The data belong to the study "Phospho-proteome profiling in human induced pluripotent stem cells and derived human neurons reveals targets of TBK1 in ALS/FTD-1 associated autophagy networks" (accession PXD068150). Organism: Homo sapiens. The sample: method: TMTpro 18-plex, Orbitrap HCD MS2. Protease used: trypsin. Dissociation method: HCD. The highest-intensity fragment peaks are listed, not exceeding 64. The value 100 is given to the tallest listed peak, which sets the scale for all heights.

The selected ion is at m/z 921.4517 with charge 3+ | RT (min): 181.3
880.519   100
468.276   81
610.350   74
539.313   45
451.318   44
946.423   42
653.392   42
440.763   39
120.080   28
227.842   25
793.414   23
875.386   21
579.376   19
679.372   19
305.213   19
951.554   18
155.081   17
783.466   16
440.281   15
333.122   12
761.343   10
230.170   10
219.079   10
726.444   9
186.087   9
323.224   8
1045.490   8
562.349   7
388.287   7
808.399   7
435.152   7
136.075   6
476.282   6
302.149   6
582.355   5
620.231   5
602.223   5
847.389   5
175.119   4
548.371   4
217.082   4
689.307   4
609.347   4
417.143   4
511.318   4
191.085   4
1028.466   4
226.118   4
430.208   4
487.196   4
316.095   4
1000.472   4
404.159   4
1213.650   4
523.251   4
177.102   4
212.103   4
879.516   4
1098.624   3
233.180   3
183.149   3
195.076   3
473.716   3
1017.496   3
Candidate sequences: {"[TMTpro]-YAAC[Trioxidation]NAVGQM[Oxidation]ATDFAPGFQK[TMTpro]": 0.90}
Modifications: a TMTpro tag on the N-terminus, trioxidation on C4, oxidation on M10 and a TMTpro tag on K20; Molecular formula: C108[13C]14H186N26[15N]4O38S2; Precursor mass error: -0.1 ppm; Intensity explained: 77%; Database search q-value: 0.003; Precursor neutral mass: 2761.333 Da; Order not shown by the fragments: G8-T12
What each peak is:
451.318  y1
579.376  y2
726.444  y3
783.466  y4
880.519  y5
440.763  y5^2
951.554  y6
476.282  y6^2
1098.624  y7
1213.650  y8
468.276  b1
539.313  b2
610.350  b3
761.343  b4
875.386  b5
946.423  b6
1045.490  b7
562.349  y2-NH3
1028.466  b7-NH3
440.281  a1
511.318  a2
582.355  a3
847.389  a5
1017.496  a7
155.081  internal-PG
186.087  internal-NA
191.085  internal-M[Oxidation]A-CO
217.082  internal-TD
219.079  internal-M[Oxidation]A
226.118  internal-APG
302.149  internal-PGF
333.122  internal-GQM[Oxidation]
404.159  internal-GQM[Oxidation]A
430.208  internal-PGFQ
435.152  internal-M[Oxidation]ATD
120.080  imm F
136.075  imm Y
305.213  intact tag